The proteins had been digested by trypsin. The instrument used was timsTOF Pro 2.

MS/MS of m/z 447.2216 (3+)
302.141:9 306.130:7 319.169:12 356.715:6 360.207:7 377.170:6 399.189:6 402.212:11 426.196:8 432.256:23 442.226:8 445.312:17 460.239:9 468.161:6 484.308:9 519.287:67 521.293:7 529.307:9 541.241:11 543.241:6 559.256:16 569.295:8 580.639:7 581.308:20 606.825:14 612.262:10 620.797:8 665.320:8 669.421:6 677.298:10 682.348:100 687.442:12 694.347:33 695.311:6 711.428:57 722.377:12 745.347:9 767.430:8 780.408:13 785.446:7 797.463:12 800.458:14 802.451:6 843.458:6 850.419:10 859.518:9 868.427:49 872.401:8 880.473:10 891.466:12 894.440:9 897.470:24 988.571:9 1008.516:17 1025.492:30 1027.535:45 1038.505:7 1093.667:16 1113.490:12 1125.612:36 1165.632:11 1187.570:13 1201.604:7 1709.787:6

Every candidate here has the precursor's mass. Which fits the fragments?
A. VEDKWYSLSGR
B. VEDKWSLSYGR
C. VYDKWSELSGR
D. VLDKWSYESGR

Best fit: A
Matched fragment ions of the b and y series: 6 for A, 4 for B, 3 for C and 2 for D.

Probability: 0.99
Explained peaks: 302.141 (y3-NH3+), 319.169 (y3+), 432.256 (y4+), 519.287 (y5+), 620.797 (y10++), 665.320 (y6-NH3+), 682.348 (y6+), 850.419 (y7-H2O+), 868.427 (y7+)